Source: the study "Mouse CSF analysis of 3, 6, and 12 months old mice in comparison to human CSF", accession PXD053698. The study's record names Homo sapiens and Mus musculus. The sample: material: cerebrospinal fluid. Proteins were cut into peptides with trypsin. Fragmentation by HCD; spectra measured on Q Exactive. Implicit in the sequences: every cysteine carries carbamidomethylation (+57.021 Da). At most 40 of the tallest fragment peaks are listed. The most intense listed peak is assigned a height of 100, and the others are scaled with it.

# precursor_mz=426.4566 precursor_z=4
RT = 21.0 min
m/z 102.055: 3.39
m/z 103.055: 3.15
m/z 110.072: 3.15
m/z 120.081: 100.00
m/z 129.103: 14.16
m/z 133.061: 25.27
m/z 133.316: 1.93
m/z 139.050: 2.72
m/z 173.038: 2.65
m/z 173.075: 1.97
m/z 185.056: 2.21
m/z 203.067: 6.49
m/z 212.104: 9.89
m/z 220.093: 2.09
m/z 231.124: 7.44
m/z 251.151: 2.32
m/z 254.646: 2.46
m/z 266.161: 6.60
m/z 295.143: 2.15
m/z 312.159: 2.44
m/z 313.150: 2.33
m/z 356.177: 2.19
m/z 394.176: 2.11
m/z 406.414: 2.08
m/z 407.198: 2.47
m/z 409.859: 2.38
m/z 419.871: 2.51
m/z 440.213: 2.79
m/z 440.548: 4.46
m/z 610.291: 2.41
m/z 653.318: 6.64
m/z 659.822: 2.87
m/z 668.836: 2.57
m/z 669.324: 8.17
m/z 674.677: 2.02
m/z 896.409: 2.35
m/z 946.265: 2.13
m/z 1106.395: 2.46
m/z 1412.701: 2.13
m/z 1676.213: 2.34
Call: KHIEDSGEKPNTFSN (confidence 0.99)
PTMs: none; Mass error: +0.9 ppm; Protein's organism: Mus musculus; Neutral mass: 1701.797 Da; Order not fixed by the main ion series: K1-H2, I3-E4, S6-E8, K9-T12
Labelled peaks: [(133.061, "y1"), (220.093, "y2"), (266.161, "b2"), (254.646, "b4^2+"), (312.159, "b5^2+"), (896.409, "b8"), (668.836, "b12^2+"), (203.067, "y2-17"), (659.822, "b12-18^2+"), (212.104, "int PN"), (251.151, "int HI"), (313.150, "int PNT"), (102.055, "imm(E)"), (110.072, "imm(H)"), (120.081, "imm(F)")]